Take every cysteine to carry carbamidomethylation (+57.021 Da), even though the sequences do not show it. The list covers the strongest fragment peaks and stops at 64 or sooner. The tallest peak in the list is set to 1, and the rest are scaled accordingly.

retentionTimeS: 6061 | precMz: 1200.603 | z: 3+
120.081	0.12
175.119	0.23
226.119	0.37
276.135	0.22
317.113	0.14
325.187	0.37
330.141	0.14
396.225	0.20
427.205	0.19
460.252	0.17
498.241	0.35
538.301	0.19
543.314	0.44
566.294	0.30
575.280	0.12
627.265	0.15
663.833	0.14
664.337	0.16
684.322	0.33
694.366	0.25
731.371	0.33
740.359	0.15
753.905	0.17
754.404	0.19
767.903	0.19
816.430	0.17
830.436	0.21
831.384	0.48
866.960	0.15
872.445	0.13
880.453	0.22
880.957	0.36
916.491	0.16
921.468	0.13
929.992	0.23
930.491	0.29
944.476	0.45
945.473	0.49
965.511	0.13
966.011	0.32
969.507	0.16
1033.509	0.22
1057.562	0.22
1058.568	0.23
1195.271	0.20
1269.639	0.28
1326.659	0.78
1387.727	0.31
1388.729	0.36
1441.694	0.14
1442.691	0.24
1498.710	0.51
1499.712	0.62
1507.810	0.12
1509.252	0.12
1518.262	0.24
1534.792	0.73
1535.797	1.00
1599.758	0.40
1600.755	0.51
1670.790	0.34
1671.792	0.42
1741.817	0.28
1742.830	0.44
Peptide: VTVEHPDKLE[Dehydrated]EKFPQVAATGDGPDIIFWAHDR
Probability correct: 25%
Next best: VTVEHPDKLEE[Dehydrated]KFPQVAATGDGPDIIFWAHDR 25%; VTVEHPD[Dehydrated]KLEEKFPQVAATGDGPDIIFWAHDR 25%; none of these 25%
The doubt is over which residue is modified.
Neutral mass: 3598.787 Da
Peak identities for the leading candidate: {"120.081": "immonium F", "175.119": "y1", "226.119": "int PQ", "325.187": "int PQV", "396.225": "int PQVA", "427.205": "y3", "498.241": "y4", "538.301": "a5", "566.294": "b5", "663.833": "y11++", "664.337": "y11++ isotope", "684.322": "y5", "694.366": "b12++", "767.903": "b13++", "816.430": "b14++", "831.384": "y6", "880.453": "b15++", "880.957": "b15++ isotope", "921.468": "b16-NH3++", "929.992": "b16++", "930.491": "b16++ isotope", "944.476": "y7", "945.473": "y7 isotope", "965.511": "b17++", "1033.509": "y19++", "1057.562": "y8", "1058.568": "y8 isotope", "1269.639": "y10", "1326.659": "y11", "1387.727": "b12", "1388.729": "b12 isotope", "1441.694": "y12", "1442.691": "y12 isotope", "1498.710": "y13", "1499.712": "y13 isotope", "1509.252": "y27-NH3++", "1534.792": "b13", "1535.797": "b13 isotope", "1599.758": "y14", "1600.755": "y14 isotope", "1670.790": "y15", "1671.792": "y15 isotope", "1741.817": "y16", "1742.830": "y16 isotope"}

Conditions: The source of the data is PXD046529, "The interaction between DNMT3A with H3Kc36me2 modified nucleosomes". Organism of origin: Homo sapiens. Sample details: material: recombinant DNMT3A1 (1-427) in complex with H3Kc36me2 nucleosomes; treatment: EDC/sulfo-NHS cross-linking; extract: gel bands above DNMT3A1 1-427, tryptic digest. Protease for the digest: trypsin. The mass spectrometer used for acquisition was Orbitrap Fusion Lumos.